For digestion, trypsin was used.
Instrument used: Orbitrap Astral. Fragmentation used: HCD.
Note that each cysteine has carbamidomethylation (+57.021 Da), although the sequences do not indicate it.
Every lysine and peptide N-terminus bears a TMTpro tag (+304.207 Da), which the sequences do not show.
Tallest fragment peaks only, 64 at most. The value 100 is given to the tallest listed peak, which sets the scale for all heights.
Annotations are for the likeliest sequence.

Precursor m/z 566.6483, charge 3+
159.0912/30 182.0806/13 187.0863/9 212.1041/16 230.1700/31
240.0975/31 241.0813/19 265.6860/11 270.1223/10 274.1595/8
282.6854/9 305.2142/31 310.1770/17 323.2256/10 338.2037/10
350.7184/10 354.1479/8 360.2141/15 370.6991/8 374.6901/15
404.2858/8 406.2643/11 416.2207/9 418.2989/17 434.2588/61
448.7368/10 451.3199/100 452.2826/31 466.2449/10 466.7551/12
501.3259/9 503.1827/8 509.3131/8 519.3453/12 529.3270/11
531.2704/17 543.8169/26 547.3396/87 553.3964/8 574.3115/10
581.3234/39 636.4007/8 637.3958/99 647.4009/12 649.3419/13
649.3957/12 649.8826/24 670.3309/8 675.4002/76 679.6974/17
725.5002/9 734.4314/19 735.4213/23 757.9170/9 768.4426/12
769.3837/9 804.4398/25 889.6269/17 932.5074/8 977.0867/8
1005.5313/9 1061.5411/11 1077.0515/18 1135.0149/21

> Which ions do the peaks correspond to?
  451.3199 y1 +K
  637.3958 y2 +W
  434.2588 b1 +E
  547.3396 b2 +L
  675.4002 b3 +Q
  804.4398 b4 +E
  932.5074 b5 +Q
  1061.5411 b6 +E
  1005.5313 y5-H2O
  529.3270 b2-H2O
  406.2643 a1
  519.3453 a2
  647.4009 a3
  159.0912 imm. W
  305.2142 cleaved tag

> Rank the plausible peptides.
{"ELQEQEWK": "near certain, 99%"}

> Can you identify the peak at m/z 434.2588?
m/z 434.2588, ion b1, the first residue (E), charge 1+.

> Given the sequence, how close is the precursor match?
The calculated m/z comes out at 566.6500, for an error of -3.0 ppm.

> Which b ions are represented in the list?
b1, b2, b3, b4, b5 and b6.

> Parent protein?
Intersectin-2 (ITSN2, Q9NZM3), residues 410 to 417.